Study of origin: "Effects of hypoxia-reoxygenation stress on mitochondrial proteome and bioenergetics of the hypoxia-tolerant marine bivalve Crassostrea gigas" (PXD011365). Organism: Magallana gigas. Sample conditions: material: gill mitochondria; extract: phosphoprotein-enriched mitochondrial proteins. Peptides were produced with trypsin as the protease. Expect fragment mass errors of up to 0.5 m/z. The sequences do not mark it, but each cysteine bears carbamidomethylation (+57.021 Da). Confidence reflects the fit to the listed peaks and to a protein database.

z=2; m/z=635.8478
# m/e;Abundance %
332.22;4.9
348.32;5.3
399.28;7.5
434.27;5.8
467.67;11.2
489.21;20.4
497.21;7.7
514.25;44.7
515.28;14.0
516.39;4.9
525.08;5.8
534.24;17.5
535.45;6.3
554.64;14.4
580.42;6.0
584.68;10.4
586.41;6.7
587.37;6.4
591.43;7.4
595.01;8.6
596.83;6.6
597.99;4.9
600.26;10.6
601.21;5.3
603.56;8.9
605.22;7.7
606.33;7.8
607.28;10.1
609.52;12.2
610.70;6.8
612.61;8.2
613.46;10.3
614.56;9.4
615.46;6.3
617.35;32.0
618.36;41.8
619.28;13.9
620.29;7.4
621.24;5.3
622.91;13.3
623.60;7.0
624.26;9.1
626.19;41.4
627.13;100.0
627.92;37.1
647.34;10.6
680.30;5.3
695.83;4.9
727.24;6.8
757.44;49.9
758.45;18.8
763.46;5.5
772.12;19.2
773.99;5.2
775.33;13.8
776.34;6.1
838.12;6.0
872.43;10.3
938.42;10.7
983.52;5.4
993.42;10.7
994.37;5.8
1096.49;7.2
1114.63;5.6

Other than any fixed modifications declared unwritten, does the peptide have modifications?
Modifications to report: none.

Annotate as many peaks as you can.
757.44 = y6; 872.43 = y7; 1114.63 = y9; 514.25 = b4; 613.46 = b5; 727.24 = b6; 497.21 = b4-NH3; 627.13 = prec-H2O^2+; 515.28 = b4 13C; 758.45 = y6 13C

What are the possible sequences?
RLEDVNQQLR
Match confidence: 99%
Lower-ranked matches: nothing close

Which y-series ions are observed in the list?
y6, y7 and y9.